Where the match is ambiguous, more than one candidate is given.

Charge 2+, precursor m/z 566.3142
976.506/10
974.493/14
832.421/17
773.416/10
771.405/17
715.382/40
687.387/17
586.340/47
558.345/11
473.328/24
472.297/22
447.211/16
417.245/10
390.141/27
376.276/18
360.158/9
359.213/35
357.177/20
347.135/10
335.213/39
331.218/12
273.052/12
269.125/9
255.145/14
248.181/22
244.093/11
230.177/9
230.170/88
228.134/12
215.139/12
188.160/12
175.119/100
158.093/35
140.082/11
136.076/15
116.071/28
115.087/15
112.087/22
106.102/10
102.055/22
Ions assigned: 175.119 y1, 417.245 y3, 773.416 y6, 359.213 b1, 472.297 b2, 586.340 b3, 715.382 b4, 158.093 y1-NH3, 331.218 a1, 558.345 a3, 687.387 a4, 357.177 int(LNE), 102.055 imm E, 112.087 imm R-NH3, 230.170 intact tag
Top hit: [TMT6plex]-ELNELER
Confidence in the match: 85%
Could also be: another sequence or form (15%)
Modifications: a TMT 6/10/11-plex tag on the N-terminus
Molecular formula: C45[13C]4H83N12[15N]O17
Monoisotopic mass: 1130.6134 Da
Cleavages seen: 5 of 6
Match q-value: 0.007
Protein match: peptidylprolyl isomerase (Moca-cyp, Q8IGV4)
Residues: 928-934
Organism: Drosophila melanogaster
Order not shown by the fragments: L5-E6

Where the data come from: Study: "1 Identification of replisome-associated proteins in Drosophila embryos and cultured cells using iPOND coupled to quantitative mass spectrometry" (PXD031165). This one is from Drosophila melanogaster. Sample details: material: whole embryos; time: 3-5 h after egg laying (post-MZT); extract: iPOND streptavidin pull-down of EdU-labelled nascent chromatin; multiplexed conditions: EdU pulse and thymidine chase replicates. The proteins underwent trypsin digestion. Fragmented by HCD.